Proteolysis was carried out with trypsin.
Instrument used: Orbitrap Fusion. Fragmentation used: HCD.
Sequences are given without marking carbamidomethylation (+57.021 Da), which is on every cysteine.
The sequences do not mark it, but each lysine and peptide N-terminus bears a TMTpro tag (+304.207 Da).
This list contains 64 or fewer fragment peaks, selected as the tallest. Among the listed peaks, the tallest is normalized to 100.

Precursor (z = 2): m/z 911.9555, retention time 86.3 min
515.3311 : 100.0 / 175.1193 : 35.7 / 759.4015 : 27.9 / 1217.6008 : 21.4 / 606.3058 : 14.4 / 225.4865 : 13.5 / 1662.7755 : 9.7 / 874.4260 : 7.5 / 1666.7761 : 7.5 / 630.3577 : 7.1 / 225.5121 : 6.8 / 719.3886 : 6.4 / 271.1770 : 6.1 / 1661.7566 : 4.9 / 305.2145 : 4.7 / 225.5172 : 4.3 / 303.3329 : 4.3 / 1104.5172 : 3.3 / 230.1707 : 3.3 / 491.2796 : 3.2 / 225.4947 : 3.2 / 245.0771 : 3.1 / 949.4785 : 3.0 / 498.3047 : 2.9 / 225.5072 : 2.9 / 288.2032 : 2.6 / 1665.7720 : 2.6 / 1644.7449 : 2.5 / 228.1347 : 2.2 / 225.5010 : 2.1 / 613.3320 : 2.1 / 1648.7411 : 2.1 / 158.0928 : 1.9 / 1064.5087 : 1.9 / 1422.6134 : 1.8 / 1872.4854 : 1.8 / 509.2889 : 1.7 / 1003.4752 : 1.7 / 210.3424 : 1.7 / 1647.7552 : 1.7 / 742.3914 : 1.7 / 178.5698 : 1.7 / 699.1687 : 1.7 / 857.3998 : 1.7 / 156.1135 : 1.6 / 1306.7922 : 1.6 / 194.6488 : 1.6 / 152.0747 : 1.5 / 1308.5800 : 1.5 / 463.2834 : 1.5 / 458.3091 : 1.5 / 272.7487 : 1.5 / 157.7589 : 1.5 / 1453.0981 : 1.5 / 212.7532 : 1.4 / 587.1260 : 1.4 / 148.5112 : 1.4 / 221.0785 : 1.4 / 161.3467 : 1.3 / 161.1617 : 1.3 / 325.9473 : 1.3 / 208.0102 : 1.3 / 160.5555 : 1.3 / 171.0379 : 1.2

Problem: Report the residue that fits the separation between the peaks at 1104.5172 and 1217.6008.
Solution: The observed gap, 113.0836, agrees with the residue mass of leucine or isoleucine (L/I), 113.0841.

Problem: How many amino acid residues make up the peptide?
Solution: Number of residues: 14.

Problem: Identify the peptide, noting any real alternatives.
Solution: GEDLTEDEDGGIIR
Probability correct: 99%

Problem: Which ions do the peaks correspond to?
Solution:
y1-NH3 158.0928
y1 175.1193
int. GGI 228.1347
int. ED 245.0771
y2-NH3 271.1770
y2 288.2032
cleaved tag 305.2145
y4 458.3091
a2 463.2834
b2 491.2796
y5-NH3 498.3047
y5 515.3311
b3 606.3058
y6-NH3 613.3320
y6 630.3577
b4 719.3886
y7 759.4015
y8-NH3 857.3998
y8 874.4260
b6 949.4785
y9 1003.4752
b7 1064.5087
y10 1104.5172
y11 1217.6008
b9 1308.5800
b11 1422.6134

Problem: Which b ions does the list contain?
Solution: b2, b3, b4, b6, b7, b9 and b11.